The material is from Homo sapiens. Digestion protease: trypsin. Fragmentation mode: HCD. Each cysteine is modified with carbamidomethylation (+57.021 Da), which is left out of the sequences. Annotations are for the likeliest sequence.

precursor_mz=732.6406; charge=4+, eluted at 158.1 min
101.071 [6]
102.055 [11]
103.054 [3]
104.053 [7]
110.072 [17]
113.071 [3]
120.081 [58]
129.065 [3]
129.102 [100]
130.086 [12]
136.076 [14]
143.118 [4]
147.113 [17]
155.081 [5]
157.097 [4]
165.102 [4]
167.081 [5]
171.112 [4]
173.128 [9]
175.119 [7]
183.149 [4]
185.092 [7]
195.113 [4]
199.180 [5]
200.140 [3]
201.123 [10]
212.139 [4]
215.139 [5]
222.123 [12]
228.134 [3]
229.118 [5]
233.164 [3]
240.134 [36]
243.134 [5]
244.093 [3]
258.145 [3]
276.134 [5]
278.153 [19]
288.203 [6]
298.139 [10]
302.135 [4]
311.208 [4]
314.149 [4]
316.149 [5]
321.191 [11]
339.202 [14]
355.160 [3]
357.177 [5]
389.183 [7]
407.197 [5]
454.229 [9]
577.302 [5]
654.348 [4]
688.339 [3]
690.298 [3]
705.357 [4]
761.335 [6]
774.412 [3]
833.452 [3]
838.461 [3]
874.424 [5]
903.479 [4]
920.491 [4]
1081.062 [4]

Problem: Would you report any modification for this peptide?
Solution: Yes, it bears cyclisation to pyroglutamate on the N-terminus.

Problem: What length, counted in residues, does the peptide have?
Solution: Residue count: 25.

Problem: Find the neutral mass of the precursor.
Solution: 2926.533 Da, which is the difference m/z − 1.00728 multiplied by 4.

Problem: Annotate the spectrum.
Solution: {"y1": 147.113, "y2": 278.153, "y3": 407.197, "y5": 577.302, "y6": 705.357, "y7": 833.452, "y8": 920.491, "y13^2": 774.412, "y14^2": 838.461, "y18^2": 1081.062, "b2": 240.134, "b3": 339.202, "b4": 454.229, "b6": 654.348, "y1-H2O": 129.102, "y1-NH3": 130.086, "y3-H2O": 389.183, "y6-NH3": 688.339, "b2-H2O": 222.123, "b3-H2O": 321.191, "a2": 212.139, "a3": 311.208, "int DSL-H2O": 298.139, "int VDS": 302.135, "int DSL": 316.149, "int LEN": 357.177, "imm(Q)": 101.071, "imm(E)": 102.055, "imm(M)": 104.053}

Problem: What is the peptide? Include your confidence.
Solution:
  (pyro)-QKVDSLLENLEKIEKEQSKQAVEMK, confident, 99%

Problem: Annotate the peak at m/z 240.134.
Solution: m/z 240.134 represents b2, namely the first 2 residues (QK), charge 1+.

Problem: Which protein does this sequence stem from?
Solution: Heterogeneous nuclear ribonucleoproteins C1/C2 (HNRNPC, P07910), residues 205 to 229.

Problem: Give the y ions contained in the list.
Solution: y1, y2, y3, y5, y6, y7, y8, y13, y14 and y18.